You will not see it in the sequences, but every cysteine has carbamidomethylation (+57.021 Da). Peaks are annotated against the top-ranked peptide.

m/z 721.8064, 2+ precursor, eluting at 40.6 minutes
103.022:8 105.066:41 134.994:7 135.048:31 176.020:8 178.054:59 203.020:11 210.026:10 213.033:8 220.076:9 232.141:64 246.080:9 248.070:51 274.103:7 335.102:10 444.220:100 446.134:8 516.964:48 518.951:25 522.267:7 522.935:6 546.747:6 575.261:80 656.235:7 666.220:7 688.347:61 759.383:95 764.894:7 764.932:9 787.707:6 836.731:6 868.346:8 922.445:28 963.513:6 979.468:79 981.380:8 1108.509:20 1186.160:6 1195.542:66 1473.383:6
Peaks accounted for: 232.14 = y2 | 444.22 = y4 | 575.26 = y5 | 688.35 = y6 | 759.38 = y7 | 922.45 = y8 | 979.47 = y9 | 1108.51 = y10 | 1195.54 = y11 | 248.07 = b2 | 335.10 = b3 | 868.35 = b8 | 446.13 = b4-18 | 666.22 = b6-18 | 981.38 = b9-18 | 220.08 = a2 | 274.10 = internal-SEG
Best candidate: SCSEGYALMPDGR 99%
Mods: only the fixed ones | Molecular formula: C58H91N17O22S2 | Calculated monoisotopic mass: 1441.5966 Da | Precursor error: +1.1 ppm | Backbone bonds with an ion: 9 of 12 | Species: Homo sapiens | Measured neutral mass: 1441.598 Da | Order taken from the database: S1-C2, P10-D11, G12-R13

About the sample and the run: The sample was prepared from Homo sapiens. The peptide ions were fragmented by HCD.